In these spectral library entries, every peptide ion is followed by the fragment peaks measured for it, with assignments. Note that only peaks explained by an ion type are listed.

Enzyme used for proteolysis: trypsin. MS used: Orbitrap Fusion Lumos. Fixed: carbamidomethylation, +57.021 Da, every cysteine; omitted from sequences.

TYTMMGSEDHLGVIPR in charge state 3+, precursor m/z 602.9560
    (237.1227) 100 (a2)
    (175.1186) 87 (y1)
    (541.3451) 55 (y5)
    (1179.6097) 49 (y11)
    (1310.6534) 36 (y12)
    (654.4282) 31 (y6)
    (136.0753) 25 (imm(Y))
    (102.0548) 24 (imm(E))
    (791.4897) 21 (y7)
    (272.1707) 20 (y2)
    (265.1196) 17 (b2)
    (1441.6877) 15 (y13)
    (1542.7363) 14 (y14)
    (110.0710) 13 (imm(H))
    (385.2558) 12 (y3)
ID confidence: very high, 99%